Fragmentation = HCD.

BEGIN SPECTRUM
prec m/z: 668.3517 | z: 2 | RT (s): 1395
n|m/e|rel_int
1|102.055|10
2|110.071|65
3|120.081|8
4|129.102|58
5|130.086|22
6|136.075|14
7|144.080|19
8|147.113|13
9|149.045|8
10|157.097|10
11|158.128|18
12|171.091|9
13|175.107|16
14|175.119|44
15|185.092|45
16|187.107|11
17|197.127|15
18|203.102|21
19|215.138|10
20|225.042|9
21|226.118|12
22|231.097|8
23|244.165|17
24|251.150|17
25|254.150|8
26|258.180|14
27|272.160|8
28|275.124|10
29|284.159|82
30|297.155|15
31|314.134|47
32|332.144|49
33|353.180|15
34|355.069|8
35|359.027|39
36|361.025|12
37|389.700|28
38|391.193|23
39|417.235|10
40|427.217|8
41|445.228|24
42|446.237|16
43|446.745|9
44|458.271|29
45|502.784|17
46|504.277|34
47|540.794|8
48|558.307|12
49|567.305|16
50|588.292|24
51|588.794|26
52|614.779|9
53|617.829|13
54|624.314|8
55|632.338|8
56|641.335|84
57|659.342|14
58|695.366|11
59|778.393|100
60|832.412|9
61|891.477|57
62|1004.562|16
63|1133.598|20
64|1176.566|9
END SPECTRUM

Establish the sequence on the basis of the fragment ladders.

The precursor at m/z 668.3517 with charge 2+ has a neutral mass of 1334.689 Da.

y series, reading in from the C-terminus, initial value water plus a proton (19.018):
y1 175.119: +156.101 = R
y3 391.193: +216.074 = a mass that would fit D + T, or E + S
y4 504.277: +113.084 = L/I
y5 641.335: +137.058 = H
y6 778.393: +137.058 = H
y7 891.477: +113.084 = L/I
y8 1004.562: +113.085 = L/I
y9 1133.598: +129.036 = E
Difference between MH+ and the last y ion: 202.10 = a mass that would fit T + T

b ladder, read from the N-terminal end, beginning with a proton (1.007):
b2 203.102: +202.095 = a mass that would fit A + M, or T + T
b3 332.144: +129.042 = E
b4 445.228: +113.084 = L/I
b5 558.307: +113.079 = L/I
b6 695.366: +137.059 = H

So far the sequence reads <202.095>ELLHHL<216.074>R, with masses in place of the unread parts. Leu and Ile weigh the same, so both are written L.

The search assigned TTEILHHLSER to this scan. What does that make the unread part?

The gap of 202.095 is TT, calculated 202.095.
The gap of 216.074 is SE, calculated 216.075.
Whole peptide: calculated 1334.694 Da, measured 1334.689.

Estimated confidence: very high
Labelled peaks:
* 102.055 = immonium E
* 110.071 = immonium H
* 175.107 = a_2
* 175.119 = y_1
* 185.092 = b_2-H2O
* 203.102 = b_2
* 231.097 = int(TE)
* 251.150 = int(LH)
* 275.124 = int(HH)
* 314.134 = b_3-H2O
* 332.144 = b_3
* 389.700 = y_6++
* 391.193 = y_3
* 417.235 = a_4
* 427.217 = b_4-H2O
* 445.228 = b_4
* 446.237 = y_7++
* 502.784 = y_8++
* 504.277 = y_4
* 558.307 = b_5
* 567.305 = y_9++
* 617.829 = y_10++
* 624.314 = y_5-NH3
* 641.335 = y_5
* 659.342 = parent-H2O++
* 695.366 = b_6
* 778.393 = y_6
* 891.477 = y_7
* 1004.562 = y_8
* 1133.598 = y_9